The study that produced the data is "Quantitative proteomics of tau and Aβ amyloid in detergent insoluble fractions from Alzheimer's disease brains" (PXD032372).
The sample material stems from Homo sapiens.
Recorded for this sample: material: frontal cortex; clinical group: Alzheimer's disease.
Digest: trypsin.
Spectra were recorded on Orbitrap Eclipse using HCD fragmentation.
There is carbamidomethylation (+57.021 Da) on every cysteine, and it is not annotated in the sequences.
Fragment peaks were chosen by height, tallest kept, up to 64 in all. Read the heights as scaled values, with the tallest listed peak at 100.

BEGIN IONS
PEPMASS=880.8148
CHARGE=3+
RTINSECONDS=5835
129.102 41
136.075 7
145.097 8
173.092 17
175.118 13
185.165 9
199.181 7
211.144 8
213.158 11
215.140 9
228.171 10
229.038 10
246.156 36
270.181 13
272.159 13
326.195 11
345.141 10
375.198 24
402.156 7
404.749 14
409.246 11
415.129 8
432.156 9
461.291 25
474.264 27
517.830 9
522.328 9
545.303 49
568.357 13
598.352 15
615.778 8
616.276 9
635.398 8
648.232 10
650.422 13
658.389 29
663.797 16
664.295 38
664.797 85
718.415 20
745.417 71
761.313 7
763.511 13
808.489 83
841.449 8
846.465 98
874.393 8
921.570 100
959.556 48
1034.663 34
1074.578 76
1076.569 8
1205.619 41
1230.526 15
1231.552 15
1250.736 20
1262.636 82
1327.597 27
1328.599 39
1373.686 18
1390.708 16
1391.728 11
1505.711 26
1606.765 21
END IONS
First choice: TAVKPTPIILTDQGMDLTSLAVEAR (secure)
PTMs: none; Precursor error: +0.8 ppm; Intensity explained: 71%; Source protein: Protein bassoon (BSN, Q9UPA5); Organism: Homo sapiens; Measured neutral mass: 2639.423 Da
Interpreted peaks: [(921.570, "b9"), (846.465, "y8"), (808.489, "b8"), (1262.636, "y12"), (1074.578, "y10"), (745.417, "y7"), (545.303, "y5"), (959.556, "y9"), (1205.619, "y11"), (246.156, "y2"), (1034.663, "b10"), (658.389, "y6"), (474.264, "y4"), (1505.711, "y14"), (461.291, "b9++"), (375.198, "y3"), (1606.765, "y15"), (718.415, "b14++"), (1250.736, "b12"), (1373.686, "y13-NH3"), (173.092, "b2"), (1390.708, "y13"), (598.352, "b6"), (404.749, "b8++"), (175.118, "y1"), (272.159, "b3"), (568.357, "b11++"), (409.246, "internal-PTPI"), (345.141, "internal-TDQ"), (228.171, "internal-VK"), (522.328, "internal-PTPII"), (215.140, "internal-LT"), (517.830, "b10++"), (432.156, "internal-DQGM"), (841.449, "b16++"), (145.097, "a2"), (211.144, "internal-PI")]